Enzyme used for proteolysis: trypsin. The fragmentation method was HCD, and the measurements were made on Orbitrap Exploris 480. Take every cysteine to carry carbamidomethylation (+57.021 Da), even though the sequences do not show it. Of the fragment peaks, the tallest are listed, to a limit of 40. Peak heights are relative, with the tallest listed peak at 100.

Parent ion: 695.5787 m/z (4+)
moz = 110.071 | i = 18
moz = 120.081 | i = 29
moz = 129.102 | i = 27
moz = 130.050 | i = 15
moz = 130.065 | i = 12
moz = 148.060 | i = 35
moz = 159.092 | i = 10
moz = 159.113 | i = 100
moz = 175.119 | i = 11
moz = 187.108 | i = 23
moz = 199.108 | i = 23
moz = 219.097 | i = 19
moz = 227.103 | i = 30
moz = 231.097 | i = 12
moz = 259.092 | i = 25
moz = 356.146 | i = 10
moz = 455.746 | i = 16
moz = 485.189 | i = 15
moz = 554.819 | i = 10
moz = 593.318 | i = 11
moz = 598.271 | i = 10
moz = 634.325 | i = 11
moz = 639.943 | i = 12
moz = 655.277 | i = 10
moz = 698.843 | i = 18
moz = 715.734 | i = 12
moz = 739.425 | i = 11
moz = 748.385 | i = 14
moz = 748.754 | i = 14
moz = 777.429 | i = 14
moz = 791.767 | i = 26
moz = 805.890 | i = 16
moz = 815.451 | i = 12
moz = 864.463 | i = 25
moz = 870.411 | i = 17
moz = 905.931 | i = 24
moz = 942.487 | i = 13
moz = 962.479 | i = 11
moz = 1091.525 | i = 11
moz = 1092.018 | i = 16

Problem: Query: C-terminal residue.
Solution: Arginine, i.e. R.

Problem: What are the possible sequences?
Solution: EEIPEEELAEDVEEIDHAERELR [secure, 99%]

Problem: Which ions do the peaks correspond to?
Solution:
110.07,immonium H
175.12,y1
231.10,a2
259.09,b2
356.15,PEE internal
455.75,y7^2+
485.19,PEEE internal
598.27,b5
634.33,y10^2+
698.84,y11^2+
748.39,y12^2+
805.89,y13^2+
870.41,y14^2+
905.93,y15^2+
962.48,y16^2+
1091.53,y18^2+
1092.02,y18^2+ M+1

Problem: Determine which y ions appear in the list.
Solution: y1, y7, y10, y11, y12, y13, y14, y15, y16 and y18.

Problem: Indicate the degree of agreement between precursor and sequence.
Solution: Computed m/z 695.5781, giving +0.9 ppm error.

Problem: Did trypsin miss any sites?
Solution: 1 in total, after R20.